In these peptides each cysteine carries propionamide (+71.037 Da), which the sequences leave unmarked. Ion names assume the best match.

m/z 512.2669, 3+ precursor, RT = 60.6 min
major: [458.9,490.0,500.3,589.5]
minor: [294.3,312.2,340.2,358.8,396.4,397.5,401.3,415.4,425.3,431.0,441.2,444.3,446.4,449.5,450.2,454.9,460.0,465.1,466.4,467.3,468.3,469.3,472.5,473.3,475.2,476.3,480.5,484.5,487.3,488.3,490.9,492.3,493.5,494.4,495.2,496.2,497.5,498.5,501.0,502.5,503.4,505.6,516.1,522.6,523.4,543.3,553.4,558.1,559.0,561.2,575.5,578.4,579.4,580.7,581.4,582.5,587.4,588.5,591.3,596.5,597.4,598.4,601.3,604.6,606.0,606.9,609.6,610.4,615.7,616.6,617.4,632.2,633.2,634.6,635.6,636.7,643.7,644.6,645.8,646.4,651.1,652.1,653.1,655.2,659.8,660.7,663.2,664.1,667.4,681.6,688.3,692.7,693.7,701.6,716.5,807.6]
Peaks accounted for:
m/z 587.4: y5
m/z 716.5: y6 +E
m/z 415.4: y7 2+ +L
m/z 458.9: y8 2+ +S
m/z 589.5: y10 2+ +FN
m/z 645.8: y11 2+ +L
m/z 340.2: b3-H2O
m/z 487.3: b4-H2O
m/z 601.3: b5-H2O
m/z 431.0: y11 3+ or y3
m/z 588.5: y5 M+1
Ranked matches:
- EDLFNSLEVGQKR (very strong, 99%)
Mods: none
Molecular formula: C66H107N19O23
Theoretical neutral mass: 1533.7787 Da
Backbone bonds with an ion: 6 of 12
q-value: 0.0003
Protein: 30S ribosomal protein S1 (rpsA, Q18AI4)

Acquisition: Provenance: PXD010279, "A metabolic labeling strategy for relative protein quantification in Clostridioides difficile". Sample from Clostridioides difficile 630. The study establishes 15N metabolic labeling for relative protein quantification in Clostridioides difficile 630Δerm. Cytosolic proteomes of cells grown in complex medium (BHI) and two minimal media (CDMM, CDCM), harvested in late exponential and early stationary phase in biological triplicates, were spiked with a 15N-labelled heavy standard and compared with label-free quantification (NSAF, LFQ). Sample conditions: strain: 630Δerm; material: cells; extract: cytosolic protein fraction; medium: brain heart infusion (BHI) complex medium; time: late exponential phase; internal standard: 15N-labelled cells grown on 15N-CDCM. Digestion of the proteins employed trypsin. Setup: LTQ Orbitrap Velos, CID. MS2 resolution: low (0.5 m/z tolerance).